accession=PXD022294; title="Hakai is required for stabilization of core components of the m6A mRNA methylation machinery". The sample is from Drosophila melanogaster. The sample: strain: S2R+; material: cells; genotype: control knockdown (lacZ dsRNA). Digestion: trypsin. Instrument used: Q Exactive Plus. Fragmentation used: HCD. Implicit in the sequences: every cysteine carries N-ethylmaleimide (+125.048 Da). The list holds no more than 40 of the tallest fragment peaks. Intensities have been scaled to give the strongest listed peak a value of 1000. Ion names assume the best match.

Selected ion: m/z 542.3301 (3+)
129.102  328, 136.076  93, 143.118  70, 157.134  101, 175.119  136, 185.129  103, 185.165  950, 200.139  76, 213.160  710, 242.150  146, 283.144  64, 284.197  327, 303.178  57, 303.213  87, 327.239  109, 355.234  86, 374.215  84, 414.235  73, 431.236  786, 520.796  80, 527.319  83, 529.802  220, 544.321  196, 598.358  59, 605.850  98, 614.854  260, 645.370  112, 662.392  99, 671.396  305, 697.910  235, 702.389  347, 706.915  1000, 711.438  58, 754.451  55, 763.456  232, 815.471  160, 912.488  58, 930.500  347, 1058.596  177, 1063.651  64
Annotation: 175.119 is y1, 303.178 is y2, 374.215 is y3, 431.236 is y4, 544.321 is y5, 645.370 is y6, 702.389 is y7, 815.471 is y8, 930.500 is y9, 1058.596 is y10, 529.802 is y10(2+), 614.854 is y12(2+), 671.396 is y13(2+), 706.915 is y14(2+), 763.456 is y15(2+), 213.160 is b2, 284.197 is b3, 912.488 is y9-18, 520.796 is y10-18(2+), 605.850 is y12-18(2+), 662.392 is y13-18(2+), 697.910 is y14-18(2+), 754.451 is y15-18(2+), 1063.651 is b11-18, 185.165 is a2, 157.134 is internal-LA-28, 185.129 is internal-LA, 242.150 is internal-ALG, 355.234 is internal-LALG, 414.235 is internal-GIKD
Best hit: VLALGIKDLGTLGAQR
Confidence: high, 99%
Other contenders: none
Calculated mass: 1623.9672 Da
Mass error: +0.8 ppm
Intensity explained: 88%
Cleavages seen: 14 of 15
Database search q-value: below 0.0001
Precursor neutral mass: 1623.968 Da